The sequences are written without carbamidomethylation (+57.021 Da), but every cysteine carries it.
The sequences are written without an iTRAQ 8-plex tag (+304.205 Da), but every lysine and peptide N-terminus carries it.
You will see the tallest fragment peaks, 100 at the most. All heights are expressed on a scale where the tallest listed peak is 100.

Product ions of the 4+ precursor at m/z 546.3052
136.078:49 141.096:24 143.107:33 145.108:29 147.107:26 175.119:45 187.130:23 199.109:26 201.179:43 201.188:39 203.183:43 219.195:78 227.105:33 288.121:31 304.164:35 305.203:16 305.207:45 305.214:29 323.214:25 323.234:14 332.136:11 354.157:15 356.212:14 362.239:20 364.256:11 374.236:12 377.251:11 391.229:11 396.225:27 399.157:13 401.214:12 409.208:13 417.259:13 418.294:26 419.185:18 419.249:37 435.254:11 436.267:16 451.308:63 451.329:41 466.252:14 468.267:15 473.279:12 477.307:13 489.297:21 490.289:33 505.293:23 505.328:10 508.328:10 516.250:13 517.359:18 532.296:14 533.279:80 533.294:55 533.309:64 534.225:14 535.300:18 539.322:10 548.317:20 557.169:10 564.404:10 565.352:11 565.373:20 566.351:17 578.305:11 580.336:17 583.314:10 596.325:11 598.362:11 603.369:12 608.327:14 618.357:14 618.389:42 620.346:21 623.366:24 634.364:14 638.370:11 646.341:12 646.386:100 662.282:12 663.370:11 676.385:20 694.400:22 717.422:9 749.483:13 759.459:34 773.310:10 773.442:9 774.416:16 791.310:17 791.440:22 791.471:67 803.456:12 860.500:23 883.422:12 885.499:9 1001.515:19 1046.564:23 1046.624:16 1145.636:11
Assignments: 362.239 [b1], 396.225 [y4++], 419.249 [b2], 451.308 [y1], 505.293 [a3], 533.294 [b3], 565.352 [y2], 646.386 [b4], 676.385 [y3-H2O], 694.400 [y3], 759.459 [b5], 773.442 [y4-H2O], 774.416 [y4-NH3], 791.471 [y4], 860.500 [b6], 1046.564 [b8], 1145.636 [b9]
Ranking:
1) GGNILTADVFVPENK (confidence 0.99)
Calculated monoisotopic mass: 2181.2255 Da; Error: -15.5 ppm; Neutral mass: 2181.192 Da

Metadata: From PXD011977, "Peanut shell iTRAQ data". The sample was taken from Arachis hypogaea. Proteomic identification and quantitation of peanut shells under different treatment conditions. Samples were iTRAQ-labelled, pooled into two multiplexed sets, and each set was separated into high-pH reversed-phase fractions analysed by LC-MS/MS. Conditions of this sample: run type: fraction series; material: shell; extract: high-pH reversed-phase peptide fraction; itraq channels: mixed treatment conditions. The proteins were cleaved with trypsin. Acquisition instrument: TripleTOF 5600.